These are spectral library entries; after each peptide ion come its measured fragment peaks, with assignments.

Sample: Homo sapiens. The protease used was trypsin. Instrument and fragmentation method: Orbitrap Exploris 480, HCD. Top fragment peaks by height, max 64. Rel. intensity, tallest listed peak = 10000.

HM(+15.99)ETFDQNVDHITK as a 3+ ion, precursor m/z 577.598
	120.081: 1212 immonium F
	129.102: 1093 y1-H2O
	130.086: 1094 y1-NH3
	136.076: 1296
	147.113: 2026 y1
	149.045: 814
	171.149: 796
	177.784: 558
	185.851: 524
	201.123: 612
	221.084: 1443
	223.108: 5889
	227.291: 6978
	227.299: 10000
	239.095: 1289
	246.245: 539
	248.161: 1462 y2
	251.103: 583
	263.103: 1002
	281.051: 708
	282.144: 534
	285.102: 811 b2
	286.010: 643
	299.062: 1577
	314.590: 517
	328.879: 583
	355.070: 5181
	356.070: 9277
	366.177: 640
	395.119: 595
	415.038: 666
	418.995: 891
	487.532: 544
	490.055: 803
	498.304: 798 y4
	502.381: 607
	515.192: 1705 b4
	544.999: 546
	556.265: 869 p-CH4SO+++
	571.593: 712 p-H2O+++
	572.258: 1591
	596.169: 562
	608.806: 602 y10++
	613.330: 1747 y5
	624.773: 564
	643.317: 579
	662.258: 1063 b5
	685.831: 919
	686.277: 772
	686.334: 2128
	709.326: 732
	709.826: 1658
	712.399: 607 y6
	713.289: 734 b6-CH4SO
	713.401: 657
	732.165: 605
	749.370: 555
	777.286: 1243 b6
	778.839: 644
	791.360: 626
	793.365: 512
	826.442: 1127 y7
	905.340: 587 b7
	955.532: 1050
Estimated confidence: near certain